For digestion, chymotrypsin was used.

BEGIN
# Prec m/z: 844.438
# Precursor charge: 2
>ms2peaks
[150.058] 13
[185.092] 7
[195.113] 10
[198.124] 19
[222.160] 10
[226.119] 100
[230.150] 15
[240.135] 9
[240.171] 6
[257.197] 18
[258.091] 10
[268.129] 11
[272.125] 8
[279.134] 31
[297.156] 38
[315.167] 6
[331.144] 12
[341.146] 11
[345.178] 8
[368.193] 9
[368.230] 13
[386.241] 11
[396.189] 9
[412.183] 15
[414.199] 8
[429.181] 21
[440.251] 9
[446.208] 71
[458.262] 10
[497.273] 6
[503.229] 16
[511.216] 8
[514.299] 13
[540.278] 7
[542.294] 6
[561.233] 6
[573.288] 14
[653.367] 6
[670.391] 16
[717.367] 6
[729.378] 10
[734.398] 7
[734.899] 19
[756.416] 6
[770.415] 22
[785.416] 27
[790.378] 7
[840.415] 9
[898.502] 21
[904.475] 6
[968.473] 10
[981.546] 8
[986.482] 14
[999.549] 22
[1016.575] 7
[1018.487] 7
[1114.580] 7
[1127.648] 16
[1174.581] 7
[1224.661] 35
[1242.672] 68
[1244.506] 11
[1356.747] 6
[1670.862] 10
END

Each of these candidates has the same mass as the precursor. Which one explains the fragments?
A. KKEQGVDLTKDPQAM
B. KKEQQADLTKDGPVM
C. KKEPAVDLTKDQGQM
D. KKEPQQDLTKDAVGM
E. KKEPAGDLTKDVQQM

KKEQGVDLTKDPQAM, labeled A. Matching the b and y ions to the spectrum gives 16 for A, 5 for B, 3 for C, 3 for D and 3 for E.

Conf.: very strong, 99%
Fragment matches: 150.058: y1, 446.208: y4, 561.233: y5, 790.378: y7, 1018.487: y9, 1174.581: y11, 257.197: b2, 386.241: b3, 514.299: b4, 670.391: b6, 785.416: b7, 898.502: b8, 999.549: b9, 1127.648: b10, 1242.672: b11, 734.398: b13²⁺, 331.144: y3-H2O, 429.181: y4-NH3, 240.171: b2-NH3, 368.230: b3-H2O, 497.273: b4-NH3, 653.367: b6-NH3, 981.546: b9-H2O, 1224.661: b11-H2O, 198.124: int(PQ-CO), 226.119: int(PQ), 230.150: int(TK), 272.125: int(GVD), 297.156: int(PQA), 341.146: int(DPQ), 345.178: int(TKD), 412.183: int(DPQA), 414.199: int(EQGV), 458.262: int(DLTK)